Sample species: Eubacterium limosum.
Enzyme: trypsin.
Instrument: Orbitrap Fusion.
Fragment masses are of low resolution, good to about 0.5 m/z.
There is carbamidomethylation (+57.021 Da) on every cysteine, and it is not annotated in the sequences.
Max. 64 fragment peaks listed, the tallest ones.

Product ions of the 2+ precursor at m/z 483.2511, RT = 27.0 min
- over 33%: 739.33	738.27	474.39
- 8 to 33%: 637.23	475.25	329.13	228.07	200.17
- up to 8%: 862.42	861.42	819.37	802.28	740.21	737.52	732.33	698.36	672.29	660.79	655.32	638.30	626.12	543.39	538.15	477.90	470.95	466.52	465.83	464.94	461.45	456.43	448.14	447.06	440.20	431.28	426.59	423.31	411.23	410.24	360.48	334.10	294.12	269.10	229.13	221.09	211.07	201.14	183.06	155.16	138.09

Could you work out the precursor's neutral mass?
964.488 Da [(m/z − 1.00728) × 2].

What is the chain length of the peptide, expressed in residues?
8 amino acid residues.

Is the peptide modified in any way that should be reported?
No, none.

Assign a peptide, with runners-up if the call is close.
NLTVDEFK, probability 0.99

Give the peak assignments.
294.12 y2 | 538.15 y4 | 637.23 y5 | 738.27 y6 | 228.07 b2 | 329.13 b3 | 410.24 b4-H2O | 200.17 a2 | 474.39 precursor-H2O^2 | 638.30 y5 13C | 739.33 y6 13C

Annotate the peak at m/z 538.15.
The m/z 538.15 peak is y4, meaning the last 4 residues (DEFK), charge 1+.

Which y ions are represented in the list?
y2, y4, y5 and y6.

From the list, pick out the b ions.
b2 and b3.

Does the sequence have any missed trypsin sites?
Missed cleavages: none.